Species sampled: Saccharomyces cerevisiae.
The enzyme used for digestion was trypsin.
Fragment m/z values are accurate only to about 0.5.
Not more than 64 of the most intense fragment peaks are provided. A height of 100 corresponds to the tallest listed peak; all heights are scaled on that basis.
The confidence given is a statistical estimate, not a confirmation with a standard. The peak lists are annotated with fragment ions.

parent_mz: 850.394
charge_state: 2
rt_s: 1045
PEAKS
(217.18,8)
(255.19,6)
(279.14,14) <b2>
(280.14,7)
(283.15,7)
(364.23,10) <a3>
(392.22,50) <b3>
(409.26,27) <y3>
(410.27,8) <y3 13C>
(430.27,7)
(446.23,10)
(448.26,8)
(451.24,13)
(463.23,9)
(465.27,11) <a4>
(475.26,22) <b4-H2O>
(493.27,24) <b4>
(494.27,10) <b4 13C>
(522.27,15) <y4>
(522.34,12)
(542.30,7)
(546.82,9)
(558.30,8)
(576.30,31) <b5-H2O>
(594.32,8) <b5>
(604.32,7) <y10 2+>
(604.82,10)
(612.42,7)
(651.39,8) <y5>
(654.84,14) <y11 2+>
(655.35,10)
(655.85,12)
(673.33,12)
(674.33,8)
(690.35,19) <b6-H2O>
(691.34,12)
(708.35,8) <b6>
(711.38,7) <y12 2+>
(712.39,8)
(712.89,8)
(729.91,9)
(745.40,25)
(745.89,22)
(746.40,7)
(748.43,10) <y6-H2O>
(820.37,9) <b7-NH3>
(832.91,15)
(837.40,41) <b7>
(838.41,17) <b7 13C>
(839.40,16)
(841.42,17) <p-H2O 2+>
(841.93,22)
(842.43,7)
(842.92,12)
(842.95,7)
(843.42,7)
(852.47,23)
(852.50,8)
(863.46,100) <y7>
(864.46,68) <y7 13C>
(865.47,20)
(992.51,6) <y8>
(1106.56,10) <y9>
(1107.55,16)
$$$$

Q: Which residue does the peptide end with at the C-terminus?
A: Arginine, written R.

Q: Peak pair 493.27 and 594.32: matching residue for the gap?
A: Peak-to-peak difference 101.05; matches threonine (T), residue mass 101.05.

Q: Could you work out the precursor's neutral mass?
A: Take the m/z, subtract 1.00728, multiply what remains by 2, and you get 1698.773 Da.

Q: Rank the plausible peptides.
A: YDLTTNEPDELSFR (confidence 0.99)

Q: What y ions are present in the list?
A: y3, y4, y5, y7, y8, y9, y10, y11 and y12.

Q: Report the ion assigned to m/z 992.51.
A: Assignment for m/z 992.51: y8, i.e. the last 8 residues (EPDELSFR), charge 1+.

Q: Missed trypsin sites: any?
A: No missed cleavages.

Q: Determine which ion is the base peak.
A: Assignment for m/z 863.46: y7, i.e. the last 7 residues (PDELSFR), charge 1+.